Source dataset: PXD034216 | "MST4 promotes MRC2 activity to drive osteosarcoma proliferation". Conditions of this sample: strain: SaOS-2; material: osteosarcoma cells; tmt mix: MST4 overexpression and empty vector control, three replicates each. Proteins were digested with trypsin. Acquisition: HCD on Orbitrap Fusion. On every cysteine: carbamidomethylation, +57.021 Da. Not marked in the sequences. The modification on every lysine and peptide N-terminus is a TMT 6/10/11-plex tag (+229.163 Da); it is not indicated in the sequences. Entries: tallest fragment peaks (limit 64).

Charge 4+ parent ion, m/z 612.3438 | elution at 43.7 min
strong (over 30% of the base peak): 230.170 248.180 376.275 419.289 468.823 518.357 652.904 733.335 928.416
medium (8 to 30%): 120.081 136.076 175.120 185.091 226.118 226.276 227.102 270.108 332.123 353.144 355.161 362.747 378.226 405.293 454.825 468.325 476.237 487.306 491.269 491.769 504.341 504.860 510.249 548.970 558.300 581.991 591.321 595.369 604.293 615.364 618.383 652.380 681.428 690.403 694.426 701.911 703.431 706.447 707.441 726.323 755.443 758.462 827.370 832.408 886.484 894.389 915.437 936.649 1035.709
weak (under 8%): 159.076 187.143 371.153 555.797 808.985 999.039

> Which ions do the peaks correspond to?
m/z 175.120: y1
m/z 510.249: y4
m/z 726.323: y6
m/z 827.370: y7
m/z 928.416: y8
m/z 362.747: b2++
m/z 419.289: b3++
m/z 468.823: b4++
m/z 1035.709: b5
m/z 518.357: b5++
m/z 652.904: b8++
m/z 703.431: b9++
m/z 694.426: b9-H2O++
m/z 270.108: int(PGD)
m/z 371.153: int(PGDT)
m/z 120.081: F immonium
m/z 230.170: tag ion

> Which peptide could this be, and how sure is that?
KHLVVPGDTITTDTGFMR
Certainty: 99%

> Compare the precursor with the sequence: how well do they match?
m/z (calc) = 612.3437; error = +0.2 ppm.

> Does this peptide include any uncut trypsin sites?
Missed sites: 1, after K1.

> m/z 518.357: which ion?
m/z 518.357: b5++, the first 5 residues (KHLVV), charge 2+.

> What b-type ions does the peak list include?
b2, b3, b4, b5, b8 and b9.